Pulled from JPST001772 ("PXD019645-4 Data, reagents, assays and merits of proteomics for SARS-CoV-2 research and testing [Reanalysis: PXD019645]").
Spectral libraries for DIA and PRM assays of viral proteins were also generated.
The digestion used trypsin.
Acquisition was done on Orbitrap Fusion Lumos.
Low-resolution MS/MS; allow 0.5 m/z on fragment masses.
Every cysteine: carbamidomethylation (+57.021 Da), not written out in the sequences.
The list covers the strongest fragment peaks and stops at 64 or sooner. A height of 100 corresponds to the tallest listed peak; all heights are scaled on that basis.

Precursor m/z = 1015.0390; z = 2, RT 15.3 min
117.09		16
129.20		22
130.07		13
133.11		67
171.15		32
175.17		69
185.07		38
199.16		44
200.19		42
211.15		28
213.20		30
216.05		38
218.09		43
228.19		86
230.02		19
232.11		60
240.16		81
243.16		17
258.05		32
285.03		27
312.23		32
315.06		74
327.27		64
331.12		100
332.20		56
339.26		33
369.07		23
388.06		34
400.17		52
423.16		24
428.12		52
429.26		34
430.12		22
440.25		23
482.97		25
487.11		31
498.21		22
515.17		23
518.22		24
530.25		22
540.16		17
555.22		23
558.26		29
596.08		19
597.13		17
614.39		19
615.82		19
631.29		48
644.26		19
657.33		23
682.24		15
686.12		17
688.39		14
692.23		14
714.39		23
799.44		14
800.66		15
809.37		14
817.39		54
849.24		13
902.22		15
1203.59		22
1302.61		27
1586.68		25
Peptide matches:
1) VQSQNGIVLSWSVLEVDR (very strong)
Modifications: none
Molecular formula: C89H145N25O29
Calculated monoisotopic mass: 2028.0640 Da
Precursor error: -0.3 ppm
Backbone bonds with an ion: 10 of 17
Measured neutral mass: 2028.063 Da
Matched peaks:
175.17: y1
211.15: b2-NH3
228.19: b2
315.06: b3
518.22: y4
540.16: b5-NH3
596.08: b6-H2O
614.39: b6
631.29: y5
799.44: y7-H2O
809.37: b8-NH3
817.39: y7
1203.59: y10
1302.61: y11
1586.68: y14